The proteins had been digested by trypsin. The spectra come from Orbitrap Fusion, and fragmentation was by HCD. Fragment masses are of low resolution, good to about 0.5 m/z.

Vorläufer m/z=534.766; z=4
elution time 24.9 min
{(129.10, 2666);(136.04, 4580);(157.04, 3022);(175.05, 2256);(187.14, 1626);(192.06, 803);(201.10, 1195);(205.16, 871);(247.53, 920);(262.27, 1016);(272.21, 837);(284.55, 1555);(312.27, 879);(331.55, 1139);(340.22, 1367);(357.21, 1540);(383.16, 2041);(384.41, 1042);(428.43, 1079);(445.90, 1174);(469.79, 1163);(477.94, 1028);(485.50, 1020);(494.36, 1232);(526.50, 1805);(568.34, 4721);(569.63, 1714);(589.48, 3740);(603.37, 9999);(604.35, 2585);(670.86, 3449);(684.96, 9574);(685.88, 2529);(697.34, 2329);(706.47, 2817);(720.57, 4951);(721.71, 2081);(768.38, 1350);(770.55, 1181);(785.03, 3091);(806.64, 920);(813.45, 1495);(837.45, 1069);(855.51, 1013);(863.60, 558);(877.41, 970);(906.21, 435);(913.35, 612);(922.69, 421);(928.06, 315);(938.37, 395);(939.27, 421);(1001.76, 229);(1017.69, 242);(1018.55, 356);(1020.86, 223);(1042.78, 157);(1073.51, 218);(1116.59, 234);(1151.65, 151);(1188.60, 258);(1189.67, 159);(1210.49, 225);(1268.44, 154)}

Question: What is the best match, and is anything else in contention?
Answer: TRANFGSRPFAYAEGQAHR, 99%

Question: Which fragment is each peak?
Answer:
136.04,Imm-Y
157.04,y1-H2O or y2++
175.05,y1
192.06,y3++
312.27,y2
383.16,y3
445.90,b8++
485.50,b9-H2O++
494.36,b9++
568.34,y5
603.37,b11++ or y16+++
684.96,b12++
697.34,y6
720.57,b13++
768.38,y7
785.03,b14++
813.45,b15++
877.41,b16++
1116.59,b10-H2O
1188.60,b11-NH3
1189.67,b11-NH3 isotope

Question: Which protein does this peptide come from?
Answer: HECT domain E3 ubiquitin protein ligase 4 (Hectd4, E9Q2E4), residues 2548 to 2566.

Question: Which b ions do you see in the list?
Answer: b8, b9, b12, b13, b14, b15 and b16.

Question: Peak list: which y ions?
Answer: y1, y2, y3, y5, y6 and y7.

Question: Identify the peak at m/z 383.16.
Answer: The signal at m/z 383.16 corresponds to y3, namely the last 3 residues (AHR), charge 1+.